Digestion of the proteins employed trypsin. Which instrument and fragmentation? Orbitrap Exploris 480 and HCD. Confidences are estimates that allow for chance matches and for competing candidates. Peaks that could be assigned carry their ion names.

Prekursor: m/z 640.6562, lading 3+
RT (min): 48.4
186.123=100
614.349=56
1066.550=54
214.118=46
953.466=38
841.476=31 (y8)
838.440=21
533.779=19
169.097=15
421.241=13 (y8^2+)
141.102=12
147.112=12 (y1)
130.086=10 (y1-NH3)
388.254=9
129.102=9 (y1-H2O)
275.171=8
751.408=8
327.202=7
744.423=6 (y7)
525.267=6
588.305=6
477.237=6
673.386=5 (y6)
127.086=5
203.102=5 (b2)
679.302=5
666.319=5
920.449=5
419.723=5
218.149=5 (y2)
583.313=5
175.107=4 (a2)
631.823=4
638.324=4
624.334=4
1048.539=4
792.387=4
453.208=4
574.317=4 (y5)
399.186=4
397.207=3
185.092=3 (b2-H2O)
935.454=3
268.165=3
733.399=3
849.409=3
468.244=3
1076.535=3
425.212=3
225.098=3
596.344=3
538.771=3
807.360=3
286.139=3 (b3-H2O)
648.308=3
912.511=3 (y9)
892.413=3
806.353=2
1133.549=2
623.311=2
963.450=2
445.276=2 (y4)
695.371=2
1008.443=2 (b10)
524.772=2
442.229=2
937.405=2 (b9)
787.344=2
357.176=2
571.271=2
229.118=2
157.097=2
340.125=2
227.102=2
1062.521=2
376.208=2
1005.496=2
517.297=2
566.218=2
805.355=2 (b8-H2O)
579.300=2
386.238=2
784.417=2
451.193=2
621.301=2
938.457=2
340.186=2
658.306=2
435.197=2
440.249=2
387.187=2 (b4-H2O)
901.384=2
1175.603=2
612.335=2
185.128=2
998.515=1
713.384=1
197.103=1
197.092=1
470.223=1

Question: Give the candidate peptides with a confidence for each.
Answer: TTTTTTSENAAPAVEQVAK
Match probability: 99%
Not ruled out: none in contention
Apparently also in the isolation window: NVLDSHPELGAK/2 at m/z 640.33, with 214.118: b2, 275.171: y3, 327.202: b3, 388.254: y4, 442.229: b4, 517.297: y5, 614.349: y6, 666.319: b6, 751.408: y7, 838.440: y8, 892.413: b8, 953.466: y9, 1005.496: b9, 1062.521: b10, 1066.550: y10, 1133.549: b11